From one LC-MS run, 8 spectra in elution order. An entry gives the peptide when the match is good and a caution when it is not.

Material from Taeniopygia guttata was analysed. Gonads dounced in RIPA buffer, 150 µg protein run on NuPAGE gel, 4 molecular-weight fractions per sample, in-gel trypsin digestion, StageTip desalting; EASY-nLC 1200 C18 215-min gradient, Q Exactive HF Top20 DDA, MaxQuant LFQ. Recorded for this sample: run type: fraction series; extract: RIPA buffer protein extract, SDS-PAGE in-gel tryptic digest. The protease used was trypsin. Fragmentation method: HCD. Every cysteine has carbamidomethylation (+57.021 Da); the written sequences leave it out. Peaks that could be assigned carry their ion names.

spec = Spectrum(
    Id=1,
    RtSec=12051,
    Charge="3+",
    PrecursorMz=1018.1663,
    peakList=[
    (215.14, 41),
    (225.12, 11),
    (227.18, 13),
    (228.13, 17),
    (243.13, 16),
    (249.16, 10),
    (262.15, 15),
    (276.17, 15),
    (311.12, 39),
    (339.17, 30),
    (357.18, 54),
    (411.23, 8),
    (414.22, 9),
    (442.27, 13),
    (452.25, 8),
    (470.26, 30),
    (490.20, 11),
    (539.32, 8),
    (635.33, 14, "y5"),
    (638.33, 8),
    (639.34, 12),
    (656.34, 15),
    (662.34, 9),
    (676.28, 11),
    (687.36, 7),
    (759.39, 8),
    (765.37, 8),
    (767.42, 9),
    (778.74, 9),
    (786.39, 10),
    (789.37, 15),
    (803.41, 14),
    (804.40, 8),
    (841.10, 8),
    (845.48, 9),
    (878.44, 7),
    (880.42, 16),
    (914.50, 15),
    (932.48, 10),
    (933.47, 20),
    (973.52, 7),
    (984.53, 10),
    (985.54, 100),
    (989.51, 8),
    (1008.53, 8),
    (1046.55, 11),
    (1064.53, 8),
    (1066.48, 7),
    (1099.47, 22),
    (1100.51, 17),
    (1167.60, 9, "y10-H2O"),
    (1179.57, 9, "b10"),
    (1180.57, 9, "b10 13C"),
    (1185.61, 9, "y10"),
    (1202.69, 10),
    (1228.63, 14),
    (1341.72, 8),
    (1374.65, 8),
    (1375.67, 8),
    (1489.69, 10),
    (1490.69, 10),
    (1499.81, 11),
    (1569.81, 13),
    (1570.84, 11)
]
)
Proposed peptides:
1. VPYDDFPVVFLPPYESPPAWVPPHER isolated at M+2 | 60%
2. anything else | 40%

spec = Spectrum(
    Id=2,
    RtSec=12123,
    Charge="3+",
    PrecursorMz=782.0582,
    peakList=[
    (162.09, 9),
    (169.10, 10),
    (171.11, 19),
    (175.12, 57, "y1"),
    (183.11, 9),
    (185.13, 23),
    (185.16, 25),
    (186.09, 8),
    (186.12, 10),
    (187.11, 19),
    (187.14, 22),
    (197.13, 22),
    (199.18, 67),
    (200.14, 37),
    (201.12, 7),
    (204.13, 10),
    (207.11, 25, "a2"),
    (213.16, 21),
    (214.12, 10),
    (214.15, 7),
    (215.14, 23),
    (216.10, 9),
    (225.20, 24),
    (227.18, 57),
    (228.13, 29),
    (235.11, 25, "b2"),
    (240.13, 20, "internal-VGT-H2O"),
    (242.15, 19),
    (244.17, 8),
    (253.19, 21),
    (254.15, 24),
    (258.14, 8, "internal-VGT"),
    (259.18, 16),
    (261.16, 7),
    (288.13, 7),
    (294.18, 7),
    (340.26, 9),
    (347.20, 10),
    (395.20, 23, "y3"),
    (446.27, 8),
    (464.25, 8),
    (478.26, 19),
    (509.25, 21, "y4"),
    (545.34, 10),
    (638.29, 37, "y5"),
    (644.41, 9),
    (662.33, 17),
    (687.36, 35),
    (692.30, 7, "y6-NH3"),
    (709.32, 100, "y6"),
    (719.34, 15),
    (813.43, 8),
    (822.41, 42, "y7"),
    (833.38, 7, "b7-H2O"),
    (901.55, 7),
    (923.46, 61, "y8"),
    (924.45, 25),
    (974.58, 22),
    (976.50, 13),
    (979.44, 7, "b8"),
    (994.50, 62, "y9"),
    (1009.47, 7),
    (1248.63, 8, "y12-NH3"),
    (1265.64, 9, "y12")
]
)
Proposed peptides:
1. FSSETWLQVGTLATLAENGYR isolated at M+1 | 98%

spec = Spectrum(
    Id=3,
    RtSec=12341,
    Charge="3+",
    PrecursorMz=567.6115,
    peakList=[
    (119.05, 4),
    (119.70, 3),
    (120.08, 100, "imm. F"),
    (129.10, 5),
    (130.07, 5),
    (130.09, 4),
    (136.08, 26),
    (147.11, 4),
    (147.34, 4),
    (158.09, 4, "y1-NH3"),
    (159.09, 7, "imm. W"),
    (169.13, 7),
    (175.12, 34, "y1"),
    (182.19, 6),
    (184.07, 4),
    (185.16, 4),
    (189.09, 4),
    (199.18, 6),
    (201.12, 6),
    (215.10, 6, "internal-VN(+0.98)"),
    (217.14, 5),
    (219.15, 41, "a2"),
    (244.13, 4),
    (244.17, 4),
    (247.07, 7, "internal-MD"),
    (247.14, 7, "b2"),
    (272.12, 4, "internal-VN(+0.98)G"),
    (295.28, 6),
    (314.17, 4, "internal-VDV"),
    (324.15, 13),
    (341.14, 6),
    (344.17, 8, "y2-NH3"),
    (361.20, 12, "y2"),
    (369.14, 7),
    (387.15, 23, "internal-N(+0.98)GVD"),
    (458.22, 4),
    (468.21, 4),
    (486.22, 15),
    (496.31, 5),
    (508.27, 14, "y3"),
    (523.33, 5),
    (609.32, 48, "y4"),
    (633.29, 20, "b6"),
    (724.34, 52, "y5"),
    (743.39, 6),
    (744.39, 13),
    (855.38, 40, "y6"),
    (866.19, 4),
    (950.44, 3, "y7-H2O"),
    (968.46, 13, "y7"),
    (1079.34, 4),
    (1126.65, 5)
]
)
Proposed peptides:
1. FVN(+0.98)GVDVLMDTFWR isolated at M+1 | 90%

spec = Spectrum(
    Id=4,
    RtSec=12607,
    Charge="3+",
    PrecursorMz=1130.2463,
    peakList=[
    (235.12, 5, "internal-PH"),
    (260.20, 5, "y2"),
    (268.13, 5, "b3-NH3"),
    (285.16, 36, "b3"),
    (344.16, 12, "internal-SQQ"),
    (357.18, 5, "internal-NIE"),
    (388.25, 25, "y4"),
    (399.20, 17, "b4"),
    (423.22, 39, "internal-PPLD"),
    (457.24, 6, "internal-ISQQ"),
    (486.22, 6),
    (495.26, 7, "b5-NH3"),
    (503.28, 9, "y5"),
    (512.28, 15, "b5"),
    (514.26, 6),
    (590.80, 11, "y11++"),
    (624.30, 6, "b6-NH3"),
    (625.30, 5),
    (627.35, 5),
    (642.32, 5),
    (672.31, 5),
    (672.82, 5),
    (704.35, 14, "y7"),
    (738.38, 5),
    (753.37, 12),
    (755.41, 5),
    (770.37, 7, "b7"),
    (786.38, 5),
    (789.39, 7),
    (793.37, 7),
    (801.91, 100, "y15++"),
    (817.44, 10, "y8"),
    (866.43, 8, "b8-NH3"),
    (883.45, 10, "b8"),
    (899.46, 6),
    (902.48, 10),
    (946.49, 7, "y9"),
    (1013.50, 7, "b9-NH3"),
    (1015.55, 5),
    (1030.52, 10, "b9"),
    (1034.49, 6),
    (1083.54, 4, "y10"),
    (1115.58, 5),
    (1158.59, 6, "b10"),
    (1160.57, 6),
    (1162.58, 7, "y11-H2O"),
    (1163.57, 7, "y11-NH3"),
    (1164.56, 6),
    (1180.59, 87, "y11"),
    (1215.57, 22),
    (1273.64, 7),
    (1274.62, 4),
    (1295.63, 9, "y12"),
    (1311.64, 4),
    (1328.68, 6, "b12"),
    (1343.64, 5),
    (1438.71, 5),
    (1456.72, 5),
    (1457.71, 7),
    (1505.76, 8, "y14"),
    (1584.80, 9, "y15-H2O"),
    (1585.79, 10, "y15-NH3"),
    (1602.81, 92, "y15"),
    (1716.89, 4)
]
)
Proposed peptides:
1. NAVNIEELFQGISQQIPPLDPHEISNN(+0.98)GAIK isolated at M+2 | 90%

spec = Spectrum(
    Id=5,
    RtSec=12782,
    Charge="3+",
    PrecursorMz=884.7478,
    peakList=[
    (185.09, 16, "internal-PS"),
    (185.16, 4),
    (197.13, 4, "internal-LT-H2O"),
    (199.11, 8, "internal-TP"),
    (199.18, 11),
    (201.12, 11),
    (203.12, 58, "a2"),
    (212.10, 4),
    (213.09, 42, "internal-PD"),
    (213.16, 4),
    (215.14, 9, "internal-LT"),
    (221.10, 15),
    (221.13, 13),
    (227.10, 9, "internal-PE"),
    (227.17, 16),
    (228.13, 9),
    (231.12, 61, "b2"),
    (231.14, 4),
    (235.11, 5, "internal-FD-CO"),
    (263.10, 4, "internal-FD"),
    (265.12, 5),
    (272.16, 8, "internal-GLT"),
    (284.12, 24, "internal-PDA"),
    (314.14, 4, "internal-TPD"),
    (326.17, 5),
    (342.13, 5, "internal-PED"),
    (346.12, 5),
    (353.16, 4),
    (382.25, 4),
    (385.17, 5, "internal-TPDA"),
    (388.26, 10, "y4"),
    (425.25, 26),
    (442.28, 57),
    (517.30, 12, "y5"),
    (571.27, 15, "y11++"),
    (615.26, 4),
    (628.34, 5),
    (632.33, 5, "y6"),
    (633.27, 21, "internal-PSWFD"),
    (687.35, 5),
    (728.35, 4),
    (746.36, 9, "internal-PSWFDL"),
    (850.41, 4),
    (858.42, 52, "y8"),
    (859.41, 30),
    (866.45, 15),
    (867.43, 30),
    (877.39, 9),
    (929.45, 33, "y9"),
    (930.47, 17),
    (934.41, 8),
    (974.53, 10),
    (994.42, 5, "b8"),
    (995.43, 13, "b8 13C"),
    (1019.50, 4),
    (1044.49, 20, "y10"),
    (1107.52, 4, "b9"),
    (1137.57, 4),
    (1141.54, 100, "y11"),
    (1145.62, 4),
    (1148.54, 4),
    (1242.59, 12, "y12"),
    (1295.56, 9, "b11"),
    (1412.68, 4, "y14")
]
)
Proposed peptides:
1. MVMPSWFDLMGLTPDAPEDEAGIK isolated at M+2 | 99%

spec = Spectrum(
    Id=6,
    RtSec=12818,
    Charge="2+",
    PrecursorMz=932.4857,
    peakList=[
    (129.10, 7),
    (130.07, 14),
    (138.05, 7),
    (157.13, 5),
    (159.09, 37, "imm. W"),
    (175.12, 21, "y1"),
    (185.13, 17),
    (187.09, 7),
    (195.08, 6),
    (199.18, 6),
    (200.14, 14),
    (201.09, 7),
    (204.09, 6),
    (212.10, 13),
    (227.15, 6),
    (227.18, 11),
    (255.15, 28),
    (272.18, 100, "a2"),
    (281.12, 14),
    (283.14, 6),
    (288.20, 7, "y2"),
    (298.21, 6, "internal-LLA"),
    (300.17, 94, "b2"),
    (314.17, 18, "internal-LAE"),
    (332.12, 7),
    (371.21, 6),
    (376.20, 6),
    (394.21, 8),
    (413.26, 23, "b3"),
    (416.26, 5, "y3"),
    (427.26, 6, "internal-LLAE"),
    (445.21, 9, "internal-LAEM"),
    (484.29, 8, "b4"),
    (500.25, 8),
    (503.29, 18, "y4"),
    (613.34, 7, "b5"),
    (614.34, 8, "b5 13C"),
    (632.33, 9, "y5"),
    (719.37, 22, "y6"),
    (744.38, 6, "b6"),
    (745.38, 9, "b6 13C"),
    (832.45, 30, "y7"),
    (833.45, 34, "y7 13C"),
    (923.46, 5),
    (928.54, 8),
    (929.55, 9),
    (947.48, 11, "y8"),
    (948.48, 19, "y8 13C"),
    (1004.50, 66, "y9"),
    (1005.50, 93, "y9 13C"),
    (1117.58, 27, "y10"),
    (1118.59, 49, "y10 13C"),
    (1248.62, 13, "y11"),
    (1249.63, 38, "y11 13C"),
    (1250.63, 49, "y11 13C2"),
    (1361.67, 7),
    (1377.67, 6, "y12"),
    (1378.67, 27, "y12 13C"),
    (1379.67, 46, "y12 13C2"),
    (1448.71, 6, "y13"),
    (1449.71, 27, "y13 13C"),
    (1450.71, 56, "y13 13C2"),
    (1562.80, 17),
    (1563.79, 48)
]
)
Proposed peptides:
1. WLLAEMLGDLSESQLR isolated at M+3 | 99%

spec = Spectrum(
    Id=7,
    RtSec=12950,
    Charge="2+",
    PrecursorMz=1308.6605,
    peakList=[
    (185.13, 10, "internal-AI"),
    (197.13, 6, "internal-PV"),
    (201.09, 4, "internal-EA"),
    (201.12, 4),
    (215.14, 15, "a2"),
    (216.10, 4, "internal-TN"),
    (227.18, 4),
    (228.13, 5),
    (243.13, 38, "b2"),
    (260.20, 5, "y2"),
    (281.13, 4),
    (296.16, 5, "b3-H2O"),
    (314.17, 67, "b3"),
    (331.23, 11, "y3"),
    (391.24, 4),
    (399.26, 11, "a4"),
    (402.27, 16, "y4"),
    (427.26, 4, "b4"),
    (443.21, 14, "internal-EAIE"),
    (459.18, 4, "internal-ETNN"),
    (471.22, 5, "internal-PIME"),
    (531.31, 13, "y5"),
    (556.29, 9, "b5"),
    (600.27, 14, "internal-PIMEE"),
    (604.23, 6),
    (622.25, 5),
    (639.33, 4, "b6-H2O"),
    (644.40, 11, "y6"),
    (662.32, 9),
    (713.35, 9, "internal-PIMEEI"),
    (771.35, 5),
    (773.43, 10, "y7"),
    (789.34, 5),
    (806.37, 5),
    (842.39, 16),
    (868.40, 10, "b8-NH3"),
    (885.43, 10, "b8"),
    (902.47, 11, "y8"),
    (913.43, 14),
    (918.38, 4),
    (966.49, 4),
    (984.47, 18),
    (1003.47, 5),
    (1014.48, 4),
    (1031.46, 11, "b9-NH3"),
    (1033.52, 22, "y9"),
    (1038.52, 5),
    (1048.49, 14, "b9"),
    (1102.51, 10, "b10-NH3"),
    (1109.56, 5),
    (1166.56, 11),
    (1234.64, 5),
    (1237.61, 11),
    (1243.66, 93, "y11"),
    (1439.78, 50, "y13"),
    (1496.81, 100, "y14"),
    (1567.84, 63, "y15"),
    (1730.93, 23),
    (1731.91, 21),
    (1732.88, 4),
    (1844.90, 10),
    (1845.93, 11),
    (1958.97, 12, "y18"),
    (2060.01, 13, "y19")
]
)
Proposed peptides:
1. LEAIETNNYAGPVPIMEEIEAAIK isolated at M+1 | 99%

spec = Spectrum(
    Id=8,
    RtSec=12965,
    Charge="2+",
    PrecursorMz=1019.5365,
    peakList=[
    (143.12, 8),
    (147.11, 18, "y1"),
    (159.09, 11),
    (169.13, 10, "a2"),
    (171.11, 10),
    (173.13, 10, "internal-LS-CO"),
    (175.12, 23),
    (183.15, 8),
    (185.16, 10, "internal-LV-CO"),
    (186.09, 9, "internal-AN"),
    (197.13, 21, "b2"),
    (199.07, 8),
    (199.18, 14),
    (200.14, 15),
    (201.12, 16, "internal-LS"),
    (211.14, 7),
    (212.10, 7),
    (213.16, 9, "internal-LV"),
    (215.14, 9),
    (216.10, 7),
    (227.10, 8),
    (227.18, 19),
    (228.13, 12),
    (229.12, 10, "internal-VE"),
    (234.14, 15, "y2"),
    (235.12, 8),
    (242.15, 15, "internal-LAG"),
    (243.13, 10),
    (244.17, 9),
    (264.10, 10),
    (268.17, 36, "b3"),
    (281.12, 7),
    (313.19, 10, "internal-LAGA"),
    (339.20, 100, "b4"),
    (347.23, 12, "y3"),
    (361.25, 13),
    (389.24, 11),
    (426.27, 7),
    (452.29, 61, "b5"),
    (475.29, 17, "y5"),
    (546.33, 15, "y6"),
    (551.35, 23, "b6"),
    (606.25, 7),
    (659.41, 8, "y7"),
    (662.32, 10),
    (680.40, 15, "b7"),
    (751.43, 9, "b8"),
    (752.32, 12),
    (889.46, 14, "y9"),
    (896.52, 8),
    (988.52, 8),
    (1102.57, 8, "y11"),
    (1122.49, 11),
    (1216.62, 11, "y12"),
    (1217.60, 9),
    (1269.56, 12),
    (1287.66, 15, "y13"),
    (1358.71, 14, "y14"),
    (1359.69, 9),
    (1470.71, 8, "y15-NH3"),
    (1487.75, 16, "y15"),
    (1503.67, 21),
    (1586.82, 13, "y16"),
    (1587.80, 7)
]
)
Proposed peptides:
1. (+26.02)-VAAALVEAANNVDDLAGALSK | 90%